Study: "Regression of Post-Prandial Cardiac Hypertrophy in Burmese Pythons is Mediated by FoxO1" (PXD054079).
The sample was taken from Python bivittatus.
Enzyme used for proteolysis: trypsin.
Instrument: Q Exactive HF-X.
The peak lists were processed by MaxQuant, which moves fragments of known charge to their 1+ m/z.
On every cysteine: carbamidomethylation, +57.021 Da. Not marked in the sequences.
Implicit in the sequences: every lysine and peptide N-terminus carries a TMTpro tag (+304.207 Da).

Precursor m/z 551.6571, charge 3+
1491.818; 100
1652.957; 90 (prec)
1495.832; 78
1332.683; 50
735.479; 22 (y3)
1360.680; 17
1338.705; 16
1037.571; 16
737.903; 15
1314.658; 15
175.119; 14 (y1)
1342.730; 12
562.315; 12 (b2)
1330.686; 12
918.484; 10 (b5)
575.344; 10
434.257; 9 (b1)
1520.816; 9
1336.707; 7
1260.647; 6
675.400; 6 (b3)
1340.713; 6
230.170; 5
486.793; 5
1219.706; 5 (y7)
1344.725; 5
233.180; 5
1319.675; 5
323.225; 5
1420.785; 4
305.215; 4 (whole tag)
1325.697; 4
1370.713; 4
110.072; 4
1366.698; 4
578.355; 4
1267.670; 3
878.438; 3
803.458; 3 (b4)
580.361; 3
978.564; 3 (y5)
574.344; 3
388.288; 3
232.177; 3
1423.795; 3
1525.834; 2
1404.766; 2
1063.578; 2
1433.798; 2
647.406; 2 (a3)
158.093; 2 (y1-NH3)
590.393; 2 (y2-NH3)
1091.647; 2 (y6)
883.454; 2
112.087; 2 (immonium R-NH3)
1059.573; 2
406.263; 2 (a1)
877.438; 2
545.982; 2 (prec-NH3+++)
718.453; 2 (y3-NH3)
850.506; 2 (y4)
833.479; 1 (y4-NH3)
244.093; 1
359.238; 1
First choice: EQIQDQKR
Reliability: 99%
Precursor error: -0.5 ppm | Bonds covered: 6 of 7 | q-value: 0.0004